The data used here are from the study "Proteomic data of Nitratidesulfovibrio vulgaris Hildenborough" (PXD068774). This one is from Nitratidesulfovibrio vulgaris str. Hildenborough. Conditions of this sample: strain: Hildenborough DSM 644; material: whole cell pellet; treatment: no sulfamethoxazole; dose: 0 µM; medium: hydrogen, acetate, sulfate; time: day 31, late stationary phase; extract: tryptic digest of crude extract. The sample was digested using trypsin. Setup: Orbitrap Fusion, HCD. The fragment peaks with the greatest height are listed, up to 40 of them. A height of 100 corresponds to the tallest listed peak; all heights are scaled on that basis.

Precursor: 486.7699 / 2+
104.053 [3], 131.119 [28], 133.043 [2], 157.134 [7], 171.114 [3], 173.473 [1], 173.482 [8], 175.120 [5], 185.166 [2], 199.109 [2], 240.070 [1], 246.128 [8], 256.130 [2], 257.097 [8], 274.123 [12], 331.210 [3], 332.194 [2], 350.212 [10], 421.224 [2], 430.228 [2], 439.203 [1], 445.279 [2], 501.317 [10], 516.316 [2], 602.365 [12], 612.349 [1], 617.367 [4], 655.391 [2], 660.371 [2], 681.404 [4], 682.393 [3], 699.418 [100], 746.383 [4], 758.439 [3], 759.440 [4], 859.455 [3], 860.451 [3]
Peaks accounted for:
ion	m/z
y1 +R	175.120
y3 +GV	331.210
y5 +GI	501.317
y6 +T	602.365
y7 +P	699.418
y7++	350.212
y8 +C[Carbamidomethyl]	859.455
y8++	430.228
b2 +LC[Carbamidomethyl]	274.123
y7-H2O	681.404
y7-NH3	682.393
y8-H2O++	421.224
a2	246.128
internal-GI	171.114
internal-PT	199.109
internal-PTG	256.130
immonium C(cam)	133.043
Candidate: LC[Carbamidomethyl]PTGIGVR
Certainty: 0.99
Elemental formula: C41H73N13O12S; Calculated mass: 971.5222 Da; Backbone bonds with an ion: 6 of 8; Measured neutral mass: 971.525 Da